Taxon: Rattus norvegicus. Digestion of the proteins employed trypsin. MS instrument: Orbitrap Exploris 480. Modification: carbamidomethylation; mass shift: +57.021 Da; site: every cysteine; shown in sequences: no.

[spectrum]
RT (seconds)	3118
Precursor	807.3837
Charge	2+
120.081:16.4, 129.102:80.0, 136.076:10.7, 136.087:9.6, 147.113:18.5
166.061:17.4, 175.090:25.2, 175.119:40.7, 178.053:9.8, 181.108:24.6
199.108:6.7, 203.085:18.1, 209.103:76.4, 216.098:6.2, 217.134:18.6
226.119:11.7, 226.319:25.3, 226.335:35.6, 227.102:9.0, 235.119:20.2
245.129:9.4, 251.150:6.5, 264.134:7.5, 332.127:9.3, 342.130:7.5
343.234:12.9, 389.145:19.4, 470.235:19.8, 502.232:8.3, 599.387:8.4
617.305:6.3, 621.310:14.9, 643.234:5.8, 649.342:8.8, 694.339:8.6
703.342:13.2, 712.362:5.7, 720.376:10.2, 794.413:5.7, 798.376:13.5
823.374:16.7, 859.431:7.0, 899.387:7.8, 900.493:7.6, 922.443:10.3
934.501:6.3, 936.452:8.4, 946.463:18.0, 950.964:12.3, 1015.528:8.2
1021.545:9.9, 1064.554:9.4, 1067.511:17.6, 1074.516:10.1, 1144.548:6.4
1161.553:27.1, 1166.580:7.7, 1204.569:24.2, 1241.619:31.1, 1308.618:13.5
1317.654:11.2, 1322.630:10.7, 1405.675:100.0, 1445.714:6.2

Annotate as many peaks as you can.
175.119 [y1 +R], 712.362 [y6], 859.431 [y7 +F], 946.463 [y8 +S], 1074.516 [y9 +Q], 1161.553 [y10 +S], 1308.618 [y11 +F], 1405.675 [y12 +P], 703.342 [y12^2+], 209.103 [b2 +AH], 181.108 [a2], 798.376 [p-H2O^2+], 120.081 [immonium F], 136.076 [immonium Y]

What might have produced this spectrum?
1. AHPFSQSFSSYSIR (fairly high)

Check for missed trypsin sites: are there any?
No missed cleavages.

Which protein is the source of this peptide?
Tumor protein D52-like 2, isoform CRA_b (Tpd52l2, A6KM07), residues 160 to 173.

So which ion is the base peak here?
Peak at m/z 1405.675, assigned y12: the last 12 residues (PFSQSFSSYSIR), charge 1+.

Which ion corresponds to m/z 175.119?
m/z: 175.119 | Ion: y1 | Description: the last residue (R), charge 1+